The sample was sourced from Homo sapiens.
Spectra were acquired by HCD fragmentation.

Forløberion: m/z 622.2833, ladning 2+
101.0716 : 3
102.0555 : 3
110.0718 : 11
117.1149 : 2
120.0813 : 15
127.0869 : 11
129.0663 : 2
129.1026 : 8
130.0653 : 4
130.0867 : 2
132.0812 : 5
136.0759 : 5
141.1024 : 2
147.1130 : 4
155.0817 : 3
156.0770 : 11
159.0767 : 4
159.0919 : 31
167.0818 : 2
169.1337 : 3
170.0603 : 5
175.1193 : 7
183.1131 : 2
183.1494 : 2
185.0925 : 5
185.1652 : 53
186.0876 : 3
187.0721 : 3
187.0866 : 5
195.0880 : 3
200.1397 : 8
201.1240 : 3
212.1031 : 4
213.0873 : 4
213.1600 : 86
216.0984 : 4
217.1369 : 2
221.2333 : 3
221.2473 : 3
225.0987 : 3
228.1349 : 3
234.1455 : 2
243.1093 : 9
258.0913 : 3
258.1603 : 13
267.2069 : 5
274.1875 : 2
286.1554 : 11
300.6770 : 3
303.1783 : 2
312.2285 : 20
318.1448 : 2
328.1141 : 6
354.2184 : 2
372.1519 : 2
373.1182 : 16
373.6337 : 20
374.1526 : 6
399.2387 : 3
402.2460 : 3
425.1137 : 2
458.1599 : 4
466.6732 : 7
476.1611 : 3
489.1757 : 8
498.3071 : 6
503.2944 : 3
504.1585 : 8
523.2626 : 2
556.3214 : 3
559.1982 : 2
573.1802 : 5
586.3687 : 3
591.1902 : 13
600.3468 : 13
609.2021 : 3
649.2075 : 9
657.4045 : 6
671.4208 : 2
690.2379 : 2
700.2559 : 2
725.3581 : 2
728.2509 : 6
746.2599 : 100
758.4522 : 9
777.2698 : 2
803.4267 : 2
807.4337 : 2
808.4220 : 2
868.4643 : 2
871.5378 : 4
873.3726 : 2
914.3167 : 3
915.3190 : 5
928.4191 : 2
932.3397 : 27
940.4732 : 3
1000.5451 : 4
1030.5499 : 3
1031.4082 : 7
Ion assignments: 156.0770 [y1] | 243.1093 [y2] | 374.1526 [y3] | 489.1757 [y4] | 649.2075 [y5] | 746.2599 [y6] | 373.6337 [y6++] | 932.3397 [y7] | 466.6732 [y7++] | 1031.4082 [y8] | 213.1600 [b2] | 312.2285 [b3] | 498.3071 [b4] | 225.0987 [y2-H2O] | 728.2509 [y6-H2O] | 185.1652 [a2] | 258.0913 [PC(cam) internal] | 258.1603 [VW-CO internal] | 286.1554 [VW internal] | 373.1182 [PC(cam)D internal] | 399.2387 [LVW internal] | 504.1585 [PC(cam)DM internal] | 559.1982 [WPC(cam)D internal] | 591.1902 [PC(cam)DMS internal] | 110.0718 [immonium H] | 159.0919 [immonium W]
Ranking:
#1 VLVWPC(cam)DMSH: almost certain, 99%
Mods: carbamidomethylation on C6 | Bond coverage: 8 of 9 | Protein match: UDP-glucuronosyltransferase 2A3 (UGT2A3, Q6UWM9) | Location: 26-35 | Organism: Homo sapiens | Neutral mass: 1242.552 Da | Order taken from the database: V1-L2